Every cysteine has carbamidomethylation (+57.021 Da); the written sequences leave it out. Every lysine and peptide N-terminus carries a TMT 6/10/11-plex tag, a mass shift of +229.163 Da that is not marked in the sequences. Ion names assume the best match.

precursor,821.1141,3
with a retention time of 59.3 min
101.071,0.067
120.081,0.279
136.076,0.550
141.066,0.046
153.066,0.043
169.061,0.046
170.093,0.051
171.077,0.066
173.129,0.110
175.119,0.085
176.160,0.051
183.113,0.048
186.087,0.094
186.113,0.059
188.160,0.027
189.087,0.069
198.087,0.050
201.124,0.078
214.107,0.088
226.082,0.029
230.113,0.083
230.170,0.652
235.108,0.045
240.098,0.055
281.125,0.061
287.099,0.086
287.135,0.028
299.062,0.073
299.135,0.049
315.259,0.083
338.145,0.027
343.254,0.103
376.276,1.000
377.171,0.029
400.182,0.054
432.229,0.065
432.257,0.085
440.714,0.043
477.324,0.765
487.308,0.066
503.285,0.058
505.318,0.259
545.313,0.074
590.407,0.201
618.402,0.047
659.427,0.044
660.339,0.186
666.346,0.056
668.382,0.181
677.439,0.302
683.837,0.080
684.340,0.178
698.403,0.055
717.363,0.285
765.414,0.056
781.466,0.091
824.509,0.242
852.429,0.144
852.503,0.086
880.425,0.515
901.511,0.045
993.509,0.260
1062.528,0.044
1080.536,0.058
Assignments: y1+ +K at 376.276 | y2+ +T at 477.324 | y3+ +L at 590.407 | y4+ +S at 677.439 | y5+ +F at 824.509 | b2+ +DS at 432.229 | b3+ +L at 545.313 | b4+ +D at 660.339 | b5+ +G at 717.363 | b6+ +Y at 880.425 | b7+ +I at 993.509 | b8+ +S at 1080.536 | y4-H2O+ at 659.427 | b8-H2O+ at 1062.528 | a6+ at 852.429 | internal ST-H2O at 171.077 | internal SL-CO at 173.129 | internal SL-H2O at 183.113 | internal QG at 186.087 | internal ST at 189.087 | internal SL at 201.124 | internal TQ at 230.113 | internal FS at 235.108 | internal TQG at 287.135 | immonium Q at 101.071 | immonium F at 120.081 | immonium Y at 136.076 | intact tag at 230.170
Potential peptides:
#1 DSLDGYISTQGASLFSLTK, probability 0.99
Modified residues: only the fixed ones | Chemical formula: C104[13C]8H179N23[15N]2O36 | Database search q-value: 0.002 | From protein: Plasminogen (Plg, P20918) | Protein's organism: Mus musculus | Precursor neutral mass: 2460.320 Da

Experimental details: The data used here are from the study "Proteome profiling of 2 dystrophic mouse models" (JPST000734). Material from Mus musculus was analysed. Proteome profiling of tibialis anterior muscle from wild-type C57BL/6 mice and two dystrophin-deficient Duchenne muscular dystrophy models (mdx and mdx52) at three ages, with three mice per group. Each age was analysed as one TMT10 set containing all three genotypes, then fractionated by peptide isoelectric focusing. The sample: strain: C57BL/6 background; material: tibialis anterior muscle; health: mixed: healthy and Duchenne muscular dystrophy models; time: 16 weeks of age; multiplexed genotypes: wild type, mdx, mdx52 (3 mice each); fraction: IEF fraction 22. The proteins were cleaved with trypsin. Precursors were fragmented using HCD; instrument: Q Exactive.